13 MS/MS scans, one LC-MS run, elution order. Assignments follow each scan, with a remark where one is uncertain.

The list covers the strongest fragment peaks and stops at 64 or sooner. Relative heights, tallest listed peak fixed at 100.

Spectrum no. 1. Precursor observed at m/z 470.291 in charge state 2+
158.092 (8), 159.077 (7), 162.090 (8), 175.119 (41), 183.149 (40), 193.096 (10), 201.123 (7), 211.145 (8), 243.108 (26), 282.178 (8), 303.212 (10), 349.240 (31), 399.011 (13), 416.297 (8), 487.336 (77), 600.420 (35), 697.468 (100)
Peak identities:
m/z 175.12: y1
m/z 303.21: y2
m/z 416.30: y3
m/z 487.34: y4
m/z 600.42: y5
m/z 697.47: y6
m/z 349.24: y6^2
m/z 243.11: b3
m/z 158.09: y1-NH3
m/z 183.15: internal PI-CO
m/z 211.15: internal PI
m/z 282.18: internal PIA
Call: GANPIALKR (prob. 50%); GANPIAIKR (prob. 50%)

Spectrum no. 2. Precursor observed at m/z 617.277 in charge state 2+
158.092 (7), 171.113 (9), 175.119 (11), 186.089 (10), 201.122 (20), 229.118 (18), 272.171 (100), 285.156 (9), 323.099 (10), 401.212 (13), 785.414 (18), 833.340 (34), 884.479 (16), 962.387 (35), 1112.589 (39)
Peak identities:
m/z 175.12: y1
m/z 272.17: y2
m/z 401.21: y3
m/z 186.09: b2
m/z 323.10: b3
m/z 833.34: b9
m/z 962.39: b10
m/z 158.09: a2
m/z 171.11: internal GL
Call: NADGLAGPDEPR plus a sodium ion in place of a proton (+21.982 Da), site not determined (prob. 40%)

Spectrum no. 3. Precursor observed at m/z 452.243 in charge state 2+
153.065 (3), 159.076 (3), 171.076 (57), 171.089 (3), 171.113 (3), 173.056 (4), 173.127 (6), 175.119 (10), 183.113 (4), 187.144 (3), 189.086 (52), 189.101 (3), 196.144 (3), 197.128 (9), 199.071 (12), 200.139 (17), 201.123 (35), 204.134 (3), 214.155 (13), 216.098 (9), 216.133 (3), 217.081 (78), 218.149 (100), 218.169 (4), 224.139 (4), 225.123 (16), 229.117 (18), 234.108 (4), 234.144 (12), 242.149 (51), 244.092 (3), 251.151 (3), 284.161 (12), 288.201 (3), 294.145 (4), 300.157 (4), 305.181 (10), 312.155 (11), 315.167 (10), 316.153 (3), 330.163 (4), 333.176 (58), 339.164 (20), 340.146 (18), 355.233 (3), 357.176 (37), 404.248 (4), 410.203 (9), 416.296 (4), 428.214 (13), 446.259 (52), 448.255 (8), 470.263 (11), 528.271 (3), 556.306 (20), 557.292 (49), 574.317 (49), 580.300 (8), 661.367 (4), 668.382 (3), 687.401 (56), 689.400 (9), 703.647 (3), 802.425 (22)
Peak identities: none made
Call: not identified

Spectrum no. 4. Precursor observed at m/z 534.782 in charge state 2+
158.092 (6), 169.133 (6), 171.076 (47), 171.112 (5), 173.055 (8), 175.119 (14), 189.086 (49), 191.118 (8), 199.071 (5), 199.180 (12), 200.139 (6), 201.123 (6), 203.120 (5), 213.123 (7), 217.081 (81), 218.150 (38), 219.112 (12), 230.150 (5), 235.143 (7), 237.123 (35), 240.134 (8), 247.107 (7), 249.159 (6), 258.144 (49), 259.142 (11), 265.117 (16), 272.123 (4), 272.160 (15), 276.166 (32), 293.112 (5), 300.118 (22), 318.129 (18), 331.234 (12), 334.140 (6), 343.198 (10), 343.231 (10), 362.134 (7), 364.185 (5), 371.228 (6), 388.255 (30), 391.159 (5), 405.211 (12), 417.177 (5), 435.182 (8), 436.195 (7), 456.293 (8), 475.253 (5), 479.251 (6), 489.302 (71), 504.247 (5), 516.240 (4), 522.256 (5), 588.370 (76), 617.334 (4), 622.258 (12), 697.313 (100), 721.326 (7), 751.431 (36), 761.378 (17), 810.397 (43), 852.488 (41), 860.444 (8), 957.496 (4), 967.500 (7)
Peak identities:
m/z 218.15: y2
m/z 331.23: y3
m/z 388.26: y4
m/z 489.30: y5
m/z 588.37: y6
m/z 751.43: y7
m/z 852.49: y8
m/z 967.50: y9
m/z 217.08: b2
m/z 318.13: b3
m/z 200.14: y2-H2O
m/z 201.12: y2-NH3
m/z 371.23: y4-NH3
m/z 475.25: y9-H2O^2
m/z 199.07: b2-H2O
m/z 300.12: b3-H2O
m/z 189.09: a2
m/z 171.11: internal GL
m/z 237.12: internal TY-CO
m/z 240.13: internal VTG-H2O
m/z 247.11: internal TY-H2O
m/z 258.14: internal VTG
m/z 265.12: internal TY
m/z 272.16: internal TGL
m/z 343.20: internal TGLA
m/z 364.19: internal TYV
Call: TDTYVTGLAK (prob. 99%)

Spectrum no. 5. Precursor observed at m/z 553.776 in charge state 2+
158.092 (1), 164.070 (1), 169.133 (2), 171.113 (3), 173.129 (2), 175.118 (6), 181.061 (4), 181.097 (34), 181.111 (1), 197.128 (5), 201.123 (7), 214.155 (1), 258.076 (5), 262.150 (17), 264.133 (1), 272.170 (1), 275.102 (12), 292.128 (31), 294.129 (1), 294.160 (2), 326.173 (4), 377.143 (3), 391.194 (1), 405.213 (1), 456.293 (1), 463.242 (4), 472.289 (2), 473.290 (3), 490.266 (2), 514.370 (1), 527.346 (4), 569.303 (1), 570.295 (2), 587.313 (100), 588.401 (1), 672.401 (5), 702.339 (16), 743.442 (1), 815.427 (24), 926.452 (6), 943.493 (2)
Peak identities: none made
Call: no peptide assigned

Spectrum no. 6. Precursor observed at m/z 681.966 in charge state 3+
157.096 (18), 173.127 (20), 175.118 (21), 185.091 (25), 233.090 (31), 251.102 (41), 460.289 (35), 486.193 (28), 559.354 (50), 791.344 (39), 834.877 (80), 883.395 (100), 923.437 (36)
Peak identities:
m/z 175.12: y1
m/z 460.29: y4
m/z 559.35: y5
m/z 791.34: y16^2
m/z 834.88: y17^2
m/z 883.40: y18^2
m/z 251.10: a2
m/z 157.10: internal PS-CO
m/z 185.09: internal PS
Call: YDPSGSGGPDDNSDVVTIAR + a sodium ion in place of a proton (+21.982 Da) (site open) (prob. 40%)

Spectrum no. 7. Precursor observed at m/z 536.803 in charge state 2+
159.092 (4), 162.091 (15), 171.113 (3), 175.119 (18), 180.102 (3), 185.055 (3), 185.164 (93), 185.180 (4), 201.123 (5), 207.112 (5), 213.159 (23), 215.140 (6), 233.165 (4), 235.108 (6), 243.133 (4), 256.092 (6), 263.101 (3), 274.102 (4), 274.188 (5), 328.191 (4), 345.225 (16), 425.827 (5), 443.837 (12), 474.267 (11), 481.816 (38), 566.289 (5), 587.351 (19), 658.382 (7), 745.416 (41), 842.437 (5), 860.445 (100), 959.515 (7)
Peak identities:
m/z 175.12: y1
m/z 745.42: y6
m/z 860.45: y7
m/z 959.52: y8
m/z 213.16: b2
m/z 328.19: b3
m/z 842.44: y7-H2O
m/z 185.16: a2
Call: IVDAEEKLR (prob. 30%); IVDE[+14.0157]AKEVR (prob. 15%); IVDEAKE[+14.0157]VR (prob. 15%)

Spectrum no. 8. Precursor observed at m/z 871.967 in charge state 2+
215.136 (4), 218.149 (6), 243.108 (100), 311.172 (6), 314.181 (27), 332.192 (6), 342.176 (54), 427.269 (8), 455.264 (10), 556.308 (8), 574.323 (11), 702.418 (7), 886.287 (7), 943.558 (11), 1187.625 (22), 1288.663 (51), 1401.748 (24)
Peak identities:
m/z 218.15: y2
m/z 332.19: y3
m/z 574.32: y5
m/z 702.42: y6
m/z 943.56: y9
m/z 1187.63: y11
m/z 1288.66: y12
m/z 1401.75: y13
m/z 243.11: b3
m/z 342.18: b4
m/z 455.26: b5
m/z 556.31: b6
m/z 314.18: y3-H2O
m/z 427.27: a5
Call: GGQVITEDAGLKLENAK (prob. 99%)

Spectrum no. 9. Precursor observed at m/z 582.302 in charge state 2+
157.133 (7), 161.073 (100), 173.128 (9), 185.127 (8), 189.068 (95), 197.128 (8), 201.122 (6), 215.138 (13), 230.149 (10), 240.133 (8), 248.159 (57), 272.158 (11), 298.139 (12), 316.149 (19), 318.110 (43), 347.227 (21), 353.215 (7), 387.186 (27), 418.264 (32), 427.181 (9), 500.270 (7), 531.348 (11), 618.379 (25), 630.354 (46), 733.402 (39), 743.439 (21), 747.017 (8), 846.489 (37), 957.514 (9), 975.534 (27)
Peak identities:
m/z 248.16: y2
m/z 347.23: y3
m/z 418.26: y4
m/z 531.35: y5
m/z 618.38: y6
m/z 733.40: y7
m/z 846.49: y8
m/z 975.53: y9
m/z 189.07: b2
m/z 318.11: b3
m/z 230.15: y2-H2O
m/z 957.51: y9-H2O
m/z 161.07: a2
m/z 157.13: internal IA-CO
m/z 173.13: internal SI-CO
m/z 185.13: internal IA
m/z 201.12: internal SI
m/z 272.16: internal SIA
m/z 298.14: internal LDS-H2O
m/z 316.15: internal LDS
m/z 387.19: internal DSIA
Call: GMELDSIAVTK (prob. 99%)

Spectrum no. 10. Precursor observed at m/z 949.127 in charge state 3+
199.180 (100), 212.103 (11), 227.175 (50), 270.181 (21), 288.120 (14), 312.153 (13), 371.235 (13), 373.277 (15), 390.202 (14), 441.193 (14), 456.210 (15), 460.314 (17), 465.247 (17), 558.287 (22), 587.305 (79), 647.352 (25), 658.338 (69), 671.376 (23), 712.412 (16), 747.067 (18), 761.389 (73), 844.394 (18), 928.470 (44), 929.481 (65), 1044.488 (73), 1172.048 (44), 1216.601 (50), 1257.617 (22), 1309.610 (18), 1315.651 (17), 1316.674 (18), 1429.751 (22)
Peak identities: none made
Call: no peptide assigned

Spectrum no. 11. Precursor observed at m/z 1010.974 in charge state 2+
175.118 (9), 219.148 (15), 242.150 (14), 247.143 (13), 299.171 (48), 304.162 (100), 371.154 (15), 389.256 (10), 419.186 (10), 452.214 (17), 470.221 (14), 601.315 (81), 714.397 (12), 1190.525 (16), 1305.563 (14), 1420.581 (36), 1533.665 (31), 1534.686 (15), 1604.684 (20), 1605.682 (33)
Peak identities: none made
Call: unassigned

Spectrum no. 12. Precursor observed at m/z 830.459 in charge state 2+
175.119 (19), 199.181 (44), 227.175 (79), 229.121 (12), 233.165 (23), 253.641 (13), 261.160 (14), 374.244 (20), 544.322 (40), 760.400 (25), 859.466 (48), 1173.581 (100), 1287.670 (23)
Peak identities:
m/z 175.12: y1
m/z 760.40: y7
m/z 859.47: y8
m/z 1173.58: y11
m/z 227.18: b2
m/z 374.24: b3
m/z 199.18: a2
m/z 229.12: internal EV
m/z 233.17: internal IF-CO
m/z 261.16: internal IF
Call: IIFLGQEVTD[+14.0157]GLANR (prob. 20%); IIFLGQEVTDGLANR[+14.0157] (prob. 10%)

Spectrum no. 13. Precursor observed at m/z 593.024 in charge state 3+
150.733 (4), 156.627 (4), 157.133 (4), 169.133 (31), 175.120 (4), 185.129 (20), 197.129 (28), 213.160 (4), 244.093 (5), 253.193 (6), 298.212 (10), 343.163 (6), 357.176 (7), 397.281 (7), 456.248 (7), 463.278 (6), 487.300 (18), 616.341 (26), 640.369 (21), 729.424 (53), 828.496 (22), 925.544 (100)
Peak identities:
m/z 175.12: y1
m/z 616.34: y5
m/z 729.42: y6
m/z 828.50: y7
m/z 925.54: y8
m/z 463.28: y8^2
m/z 185.13: b2
m/z 298.21: b3
m/z 397.28: b4
m/z 640.37: b6
m/z 157.13: a2
m/z 169.13: internal VP-CO
m/z 197.13: internal VP
m/z 213.16: internal LV
m/z 244.09: internal QD
m/z 343.16: internal VQD
m/z 357.18: internal QDL
m/z 456.25: internal LVQD
Call: IALVQDLVPVLE[+14.0157]QVAR (prob. 50%); IALVQDLVPVLEQVAR[+14.0157] (prob. 25%)

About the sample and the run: Recorded for this sample: organism: Trichodesmium; material: colonies of mixed morphology; setting: open ocean surface, subtropical Atlantic; extract: SDS protein extract, tryptic digest. The digesting enzyme was trypsin. The data come from Q Exactive HF.